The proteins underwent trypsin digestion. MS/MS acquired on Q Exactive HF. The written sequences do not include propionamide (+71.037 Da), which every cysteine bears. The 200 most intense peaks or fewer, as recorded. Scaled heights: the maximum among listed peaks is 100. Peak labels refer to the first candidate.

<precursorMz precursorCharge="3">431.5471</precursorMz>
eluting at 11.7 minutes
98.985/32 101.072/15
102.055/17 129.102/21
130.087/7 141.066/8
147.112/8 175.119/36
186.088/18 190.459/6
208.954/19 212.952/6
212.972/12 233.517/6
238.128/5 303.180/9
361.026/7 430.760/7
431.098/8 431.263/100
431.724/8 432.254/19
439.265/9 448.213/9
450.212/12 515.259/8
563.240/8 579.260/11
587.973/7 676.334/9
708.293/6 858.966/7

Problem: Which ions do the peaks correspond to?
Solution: y_1 at 175.119, immonium E at 102.055, immonium Q at 101.072, y_3 at 450.212, y_4 at 579.260, y_2 at 303.180, b_4-H2O at 439.265, y_4-CH4SO at 515.259, y_5 at 708.293

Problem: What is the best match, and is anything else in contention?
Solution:
* KNLTQEEM[+15.9949]QR, confident, 99%

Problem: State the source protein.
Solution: Eukaryotic translation initiation factor 3 subunit A (EIF3A, A0AAA9S6A7), residues 308 to 317.

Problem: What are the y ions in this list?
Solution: y1, y2, y3, y4 and y5.